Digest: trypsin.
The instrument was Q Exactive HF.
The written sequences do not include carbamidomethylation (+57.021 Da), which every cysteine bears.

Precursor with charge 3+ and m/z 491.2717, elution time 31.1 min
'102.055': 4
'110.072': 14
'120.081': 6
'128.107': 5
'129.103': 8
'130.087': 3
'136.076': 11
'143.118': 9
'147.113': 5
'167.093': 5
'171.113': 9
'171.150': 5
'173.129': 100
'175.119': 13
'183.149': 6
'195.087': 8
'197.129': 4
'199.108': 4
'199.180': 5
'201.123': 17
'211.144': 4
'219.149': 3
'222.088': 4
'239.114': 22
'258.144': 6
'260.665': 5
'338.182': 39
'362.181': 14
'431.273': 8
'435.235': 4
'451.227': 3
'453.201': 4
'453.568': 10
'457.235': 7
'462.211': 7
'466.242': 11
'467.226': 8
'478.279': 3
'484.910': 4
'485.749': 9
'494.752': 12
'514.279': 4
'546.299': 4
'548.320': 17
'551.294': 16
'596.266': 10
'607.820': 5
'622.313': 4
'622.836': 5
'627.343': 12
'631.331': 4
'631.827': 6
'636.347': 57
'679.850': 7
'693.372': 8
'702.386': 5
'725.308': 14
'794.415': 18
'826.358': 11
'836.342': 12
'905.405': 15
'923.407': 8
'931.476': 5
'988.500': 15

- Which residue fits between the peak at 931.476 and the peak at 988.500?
  A gap of 57.024 fits glycine (G), residue mass 57.021.

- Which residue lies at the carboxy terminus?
  Arginine (R)

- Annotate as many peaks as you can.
  175.119 y1 +R | 431.273 y3 +QK | 546.299 y4 +D | 693.372 y5 +F | 794.415 y6 +T | 931.476 y7 +H | 466.242 y7^2 | 988.500 y8 +G | 494.752 y8^2 | 551.294 y9^2 +I | 636.347 y11^2 +GL | 201.123 b2 +SI | 258.144 b3 +G | 338.182 y5-H2O^2 | 457.235 y7-H2O^2 | 485.749 y8-H2O^2 | 627.343 y11-H2O^2 | 173.129 a2 | 143.118 int(IG-CO) | 167.093 int(GH-CO) | 171.113 int(IG) | 195.087 int(GH) | 239.114 int(HT) | 110.072 immonium H | 120.081 immonium F

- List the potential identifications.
  SIGLIGHTFDQKR
Estimated confidence: 99%
Lower-ranked matches: none

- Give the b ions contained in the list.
  b2 and b3.